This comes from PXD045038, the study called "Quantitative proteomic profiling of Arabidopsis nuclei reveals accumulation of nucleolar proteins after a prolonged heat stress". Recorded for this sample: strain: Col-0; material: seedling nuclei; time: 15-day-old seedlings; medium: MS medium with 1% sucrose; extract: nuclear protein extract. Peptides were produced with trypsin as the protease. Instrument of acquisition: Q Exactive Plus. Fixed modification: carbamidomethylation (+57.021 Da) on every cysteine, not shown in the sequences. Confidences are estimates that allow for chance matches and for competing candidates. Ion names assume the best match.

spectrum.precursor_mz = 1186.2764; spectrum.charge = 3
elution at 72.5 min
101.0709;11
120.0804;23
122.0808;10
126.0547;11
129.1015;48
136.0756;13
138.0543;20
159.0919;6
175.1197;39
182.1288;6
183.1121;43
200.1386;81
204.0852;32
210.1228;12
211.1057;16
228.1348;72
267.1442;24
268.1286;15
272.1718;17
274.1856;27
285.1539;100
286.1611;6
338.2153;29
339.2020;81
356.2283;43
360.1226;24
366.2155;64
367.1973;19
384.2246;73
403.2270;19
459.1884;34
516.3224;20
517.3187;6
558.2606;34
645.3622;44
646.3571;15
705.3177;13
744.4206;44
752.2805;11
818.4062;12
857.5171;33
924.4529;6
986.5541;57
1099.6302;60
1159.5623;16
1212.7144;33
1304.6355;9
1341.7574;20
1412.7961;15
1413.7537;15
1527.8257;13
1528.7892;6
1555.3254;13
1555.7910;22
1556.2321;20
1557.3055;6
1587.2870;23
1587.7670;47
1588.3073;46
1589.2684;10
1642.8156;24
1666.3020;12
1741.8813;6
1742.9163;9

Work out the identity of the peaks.
101.0709 (a_1), 120.0804 (immonium F), 175.1197 (y_1), 200.1386 (a_2), 210.1228 (b_2-H2O), 211.1057 (b_2-NH3), 228.1348 (b_2), 267.1442 (b_3-H2O), 268.1286 (b_3-NH3), 274.1856 (y_2), 285.1539 (b_3), 356.2283 (a_4), 360.1226 (int. PDM[Oxidation]), 366.2155 (b_4-H2O), 367.1973 (b_4-NH3), 384.2246 (b_4), 403.2270 (y_3), 459.1884 (int. VPDM[Oxidation]), 516.3224 (y_4), 558.2606 (int. PDM[Oxidation]VV), 645.3622 (y_5), 744.4206 (y_6), 857.5171 (y_7), 924.4529 (b_9-NH3), 986.5541 (y_8), 1099.6302 (y_9), 1212.7144 (y_10), 1341.7574 (y_11), 1412.7961 (y_12), 1527.8257 (y_13), 1555.7910 (b_14-NH3), 1587.2870 (y_27(2+))

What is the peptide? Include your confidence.
QVGVPDM[Oxidation]VVFLNKEDQVDDAELLELVELEVR
P(correct): 0.99

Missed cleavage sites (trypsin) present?
1; cleavage was missed after K13.

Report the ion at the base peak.
For m/z 285.1539, the assignment is b_3: the first 3 residues (QVG), charge 1+.

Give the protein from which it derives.
Elongation factor Tu, chloroplastic (TUFA, P17745), residues 192 to 222 (other genes whose proteins hold it: 2).

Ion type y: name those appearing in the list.
y1, y2, y3, y4, y5, y6, y7, y8, y9, y10, y11, y12, y13 and y27.